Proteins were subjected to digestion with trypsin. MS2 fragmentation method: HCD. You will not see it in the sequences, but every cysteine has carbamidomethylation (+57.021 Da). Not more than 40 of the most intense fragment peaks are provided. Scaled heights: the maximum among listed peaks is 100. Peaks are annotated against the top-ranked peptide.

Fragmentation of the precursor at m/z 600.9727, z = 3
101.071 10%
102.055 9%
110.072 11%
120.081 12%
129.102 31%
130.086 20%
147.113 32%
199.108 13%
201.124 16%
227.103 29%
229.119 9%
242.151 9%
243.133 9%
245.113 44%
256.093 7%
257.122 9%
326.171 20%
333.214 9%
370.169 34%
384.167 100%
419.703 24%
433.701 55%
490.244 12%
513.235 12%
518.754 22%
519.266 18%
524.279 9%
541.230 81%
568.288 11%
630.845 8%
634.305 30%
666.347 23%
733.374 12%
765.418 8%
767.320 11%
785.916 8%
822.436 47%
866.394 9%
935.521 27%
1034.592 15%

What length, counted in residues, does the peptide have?
The peptide has 16 residues.

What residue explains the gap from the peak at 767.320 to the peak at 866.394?
A residue mass of 99.068, that of valine (V), matches the observed gap of 99.074.

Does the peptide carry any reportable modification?
Modifications to report: none.

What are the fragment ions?
384.167 is b6(2+) | 541.230 is b4 | 433.701 is b7(2+) | 822.436 is y8 | 147.113 is y1 | 129.102 is y1-H2O | 227.103 is int PE | 935.521 is y9 | 666.347 is y6 | 518.754 is b9(2+) | 130.086 is y1-NH3 | 326.171 is int PEV | 201.124 is int EV-CO | 1034.592 is y10 | 199.108 is int PE-CO | 490.244 is b8(2+) | 120.081 is immonium F | 513.235 is a4 | 767.320 is b6 | 110.072 is immonium H | 568.288 is b10(2+) | 229.119 is int EV | 866.394 is b7 | 102.055 is immonium E | 333.214 is y3 | 765.418 is y7 | 630.845 is y12(2+)

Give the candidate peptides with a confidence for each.
1. CRSHPEVIGVFGESVK (99%)